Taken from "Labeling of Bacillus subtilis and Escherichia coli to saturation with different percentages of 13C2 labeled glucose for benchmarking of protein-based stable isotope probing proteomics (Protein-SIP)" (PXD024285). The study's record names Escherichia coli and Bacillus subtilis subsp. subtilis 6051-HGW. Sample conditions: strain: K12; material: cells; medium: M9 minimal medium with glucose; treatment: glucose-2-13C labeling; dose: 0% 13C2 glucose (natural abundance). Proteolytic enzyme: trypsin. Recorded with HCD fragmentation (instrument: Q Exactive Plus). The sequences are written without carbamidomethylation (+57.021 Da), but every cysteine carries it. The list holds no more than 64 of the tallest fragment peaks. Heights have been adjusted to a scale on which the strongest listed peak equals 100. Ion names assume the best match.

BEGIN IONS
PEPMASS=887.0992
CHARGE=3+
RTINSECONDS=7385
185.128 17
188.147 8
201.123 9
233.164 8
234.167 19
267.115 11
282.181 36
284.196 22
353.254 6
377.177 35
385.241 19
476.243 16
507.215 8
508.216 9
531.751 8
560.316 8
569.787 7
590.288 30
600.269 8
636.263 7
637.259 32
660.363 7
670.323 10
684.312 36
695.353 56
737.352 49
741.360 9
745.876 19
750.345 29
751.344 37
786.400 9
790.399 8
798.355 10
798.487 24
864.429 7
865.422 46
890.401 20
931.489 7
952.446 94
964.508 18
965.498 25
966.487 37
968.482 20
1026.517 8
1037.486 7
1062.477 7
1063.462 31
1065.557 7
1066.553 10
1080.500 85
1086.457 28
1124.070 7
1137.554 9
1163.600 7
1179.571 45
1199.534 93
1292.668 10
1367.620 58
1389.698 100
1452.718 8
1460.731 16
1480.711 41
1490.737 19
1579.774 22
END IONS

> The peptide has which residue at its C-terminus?
Arginine, symbol R.

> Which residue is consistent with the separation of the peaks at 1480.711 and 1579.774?
The spacing comes out at 99.063. That corresponds to valine (V), residue mass 99.068.

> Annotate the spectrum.
| m/z | ion |
|---|---|
| 377.177 | y3 +SDR |
| 476.243 | y4 +V |
| 590.288 | y5 +N |
| 737.352 | y6 +F |
| 865.422 | y7 +Q |
| 952.446 | y8 +S |
| 1080.500 | y9 +Q |
| 1179.571 | y10 +V |
| 1292.668 | y11 +L |
| 1460.731 | y13 +PA |
| 1086.457 | b8 |
| 1199.534 | b9 +L |
| 600.269 | b9^2+ |
| 1367.620 | b11 +PA |
| 684.312 | b11^2+ |
| 1480.711 | b12 +L |
| 1579.774 | b13 +V |
| 790.399 | b13^2+ |
| 1062.477 | y9-H2O |
| 1063.462 | y9-NH3 |
| 531.751 | y9-H2O^2+ |
| 267.115 | a2 |
| 1452.718 | a12 |
| 185.128 | internal AL |
| 282.181 | internal LPA |
| 284.196 | internal ALV |

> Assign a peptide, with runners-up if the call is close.
MYDYLRDELPALVQSQFNVSDR
Confidence: near certain

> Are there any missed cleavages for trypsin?
Cleavage did not occur after R6; the total is 1.

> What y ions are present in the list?
y3, y4, y5, y6, y7, y8, y9, y10, y11 and y13.